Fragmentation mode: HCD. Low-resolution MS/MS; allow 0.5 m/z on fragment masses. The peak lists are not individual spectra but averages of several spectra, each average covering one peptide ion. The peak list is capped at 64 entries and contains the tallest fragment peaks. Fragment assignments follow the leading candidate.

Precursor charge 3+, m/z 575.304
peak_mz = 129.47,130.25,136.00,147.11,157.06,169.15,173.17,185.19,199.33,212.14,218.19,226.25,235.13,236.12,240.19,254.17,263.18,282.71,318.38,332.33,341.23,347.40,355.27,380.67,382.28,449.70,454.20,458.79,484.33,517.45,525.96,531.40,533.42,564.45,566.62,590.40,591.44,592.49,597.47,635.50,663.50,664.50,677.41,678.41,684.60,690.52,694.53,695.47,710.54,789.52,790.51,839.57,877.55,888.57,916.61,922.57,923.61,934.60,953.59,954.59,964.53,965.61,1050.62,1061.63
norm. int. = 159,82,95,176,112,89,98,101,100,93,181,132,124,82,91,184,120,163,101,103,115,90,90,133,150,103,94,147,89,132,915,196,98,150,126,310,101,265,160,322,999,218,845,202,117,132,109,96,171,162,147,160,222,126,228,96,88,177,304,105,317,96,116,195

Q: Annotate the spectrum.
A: y1 +K at 147.11; y2 +A at 218.19; y3 +E at 347.40; y5 +GE at 533.42; y6 +G at 590.40; y7 +S at 677.41; y9 +SI at 877.55; y10 +S at 964.53; y11 +P at 1061.63; y11 2+ at 531.40; b2 +PR at 254.17; b3 +Q at 382.28; b4 2+ +P at 240.19; b5 +L at 592.49; b6 +A at 663.50; b6 2+ at 332.33; b9 +PSS at 934.60; b16 2+ at 789.52; b9-H2O at 916.61; b9-H2O 2+ at 458.79; a2 at 226.25; a5 at 564.45; a6 at 635.50; y6 13C at 591.44; b6 13C at 664.50; y7 13C at 678.41; y10 13C at 965.61

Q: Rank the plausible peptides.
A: PRQPLAPSSISGGEEAK 99%